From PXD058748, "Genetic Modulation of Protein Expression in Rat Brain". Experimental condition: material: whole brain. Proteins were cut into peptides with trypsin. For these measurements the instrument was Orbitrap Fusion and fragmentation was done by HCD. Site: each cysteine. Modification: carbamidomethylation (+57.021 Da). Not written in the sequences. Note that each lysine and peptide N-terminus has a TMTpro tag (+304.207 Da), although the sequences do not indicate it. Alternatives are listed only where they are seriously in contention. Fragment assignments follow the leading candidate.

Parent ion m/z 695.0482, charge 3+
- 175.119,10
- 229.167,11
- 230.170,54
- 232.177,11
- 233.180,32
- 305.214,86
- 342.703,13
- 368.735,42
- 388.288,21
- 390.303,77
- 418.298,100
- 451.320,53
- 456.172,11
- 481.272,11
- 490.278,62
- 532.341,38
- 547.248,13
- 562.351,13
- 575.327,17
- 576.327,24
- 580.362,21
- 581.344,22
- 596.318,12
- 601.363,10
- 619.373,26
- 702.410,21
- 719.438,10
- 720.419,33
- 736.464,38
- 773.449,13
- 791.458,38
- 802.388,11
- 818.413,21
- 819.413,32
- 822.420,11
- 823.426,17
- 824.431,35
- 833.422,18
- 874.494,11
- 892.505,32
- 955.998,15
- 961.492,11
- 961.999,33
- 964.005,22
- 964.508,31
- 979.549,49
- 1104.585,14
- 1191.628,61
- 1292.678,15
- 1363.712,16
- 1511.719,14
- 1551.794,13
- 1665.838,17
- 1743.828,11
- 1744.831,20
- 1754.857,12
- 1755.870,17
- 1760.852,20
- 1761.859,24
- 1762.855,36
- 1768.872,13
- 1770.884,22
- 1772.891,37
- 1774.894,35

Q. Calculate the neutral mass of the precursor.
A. In daltons, 2082.123, from (m/z − 1.00728) × 3.

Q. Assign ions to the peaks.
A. 305.214: intact tag, 368.735: y3 2+, 390.303: a1, 418.298: b1, 451.320: y1, 456.172: internal PDQD, 481.272: y5-H2O 2+, 490.278: y5 2+, 532.341: b2, 562.351: y2-H2O, 580.362: y2, 596.318: y7 2+, 601.363: b3-H2O, 619.373: b3, 702.410: b4-H2O, 719.438: y3-NH3, 720.419: b4, 736.464: y3, 773.449: b5-H2O, 791.458: b5, 833.422: y12 2+, 874.494: b6-H2O, 892.505: b6, 979.549: y5, 1104.585: b8, 1191.628: y7, 1292.678: y8, 1363.712: y9, 1551.794: y11, 1665.838: y12

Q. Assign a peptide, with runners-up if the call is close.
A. INSTATPDQDREK 99%

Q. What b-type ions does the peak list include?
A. b1, b2, b3, b4, b5, b6 and b8.